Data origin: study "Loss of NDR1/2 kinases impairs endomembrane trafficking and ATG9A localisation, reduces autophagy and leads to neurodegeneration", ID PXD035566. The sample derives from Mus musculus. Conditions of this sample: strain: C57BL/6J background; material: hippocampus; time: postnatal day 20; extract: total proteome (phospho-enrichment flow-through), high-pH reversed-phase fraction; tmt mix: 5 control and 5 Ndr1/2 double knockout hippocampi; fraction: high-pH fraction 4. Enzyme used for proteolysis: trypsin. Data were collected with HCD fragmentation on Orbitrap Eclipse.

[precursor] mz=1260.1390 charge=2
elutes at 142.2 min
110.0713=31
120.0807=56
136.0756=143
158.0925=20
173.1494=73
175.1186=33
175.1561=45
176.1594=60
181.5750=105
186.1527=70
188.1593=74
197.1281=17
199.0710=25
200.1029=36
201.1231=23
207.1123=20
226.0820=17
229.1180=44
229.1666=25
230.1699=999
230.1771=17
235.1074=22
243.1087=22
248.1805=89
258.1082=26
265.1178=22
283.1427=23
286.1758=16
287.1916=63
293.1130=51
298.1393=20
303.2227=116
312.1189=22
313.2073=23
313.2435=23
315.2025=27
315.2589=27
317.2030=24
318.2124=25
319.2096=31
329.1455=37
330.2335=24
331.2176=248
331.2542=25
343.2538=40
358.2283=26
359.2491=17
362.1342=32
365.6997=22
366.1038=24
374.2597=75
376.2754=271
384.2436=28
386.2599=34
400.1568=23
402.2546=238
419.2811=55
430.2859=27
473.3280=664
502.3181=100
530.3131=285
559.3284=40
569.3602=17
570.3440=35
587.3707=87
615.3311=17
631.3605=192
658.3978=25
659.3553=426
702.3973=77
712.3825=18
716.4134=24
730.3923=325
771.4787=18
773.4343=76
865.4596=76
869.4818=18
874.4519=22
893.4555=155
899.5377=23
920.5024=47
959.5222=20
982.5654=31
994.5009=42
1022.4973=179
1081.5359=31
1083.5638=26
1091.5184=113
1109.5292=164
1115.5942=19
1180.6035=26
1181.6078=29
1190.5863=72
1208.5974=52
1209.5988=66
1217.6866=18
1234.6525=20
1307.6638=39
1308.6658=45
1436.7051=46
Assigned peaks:
  230.1699 tag ion
  473.3280 y2+
  659.3553 b4+
  730.3923 b5+
  530.3131 b3+
  376.2754 y1+
  331.2176 b1+
  402.2546 b2+
  631.3605 a4+
  1022.4973 b7+
  1109.5292 b8+
  893.4555 b6+
  136.0756 Y immonium
  303.2227 a1+
  1091.5184 b8-H2O+
  502.3181 a3+
  587.3707 y3+
  702.3973 a5+
  773.4343 y5+
  865.4596 a6+
  374.2597 a2+
  1190.5863 b9-H2O+
  1209.5988 b9+ iso1
  120.0807 F immonium
  1208.5974 b9+
  293.1130 internal YE
  920.5024 y6+
  1436.7051 b11+
  1308.6658 b10+ iso1
  229.1180 internal VE
  994.5009 a7+
  1307.6638 b10+
  329.1455 internal AQE
  200.1029 internal AQ
  570.3440 y3-NH3+
  1081.5359 a8+
  1181.6078 a9+ iso1
  384.2436 b2-H2O+
  1180.6035 a9+
  1083.5638 y7+
  258.1082 internal QE
  716.4134 y4+
  201.1231 internal VE-CO
  235.1074 internal AY
  265.1178 internal YE-CO
  207.1123 internal AY-CO
  712.3825 b5-H2O+
  359.2491 y1-NH3+
  569.3602 y3-H2O+
  286.1758 internal SVV
Ranked matches:
#1 (tmt)-TAQEAYESVVEYFGENPK(tmt) | 99%
Mods: a TMT 6/10/11-plex tag on the N-terminus and a TMT 6/10/11-plex tag on K18 | Elemental formula: C108[13C]8H173N23[15N]2O37 | Monoisotopic mass: 2518.2633 Da | Precursor mass error: +0.0 ppm | Intensity explained: 79% | Bonds covered: 17 of 17 | Species: Mus musculus | Stretches of unproven order: none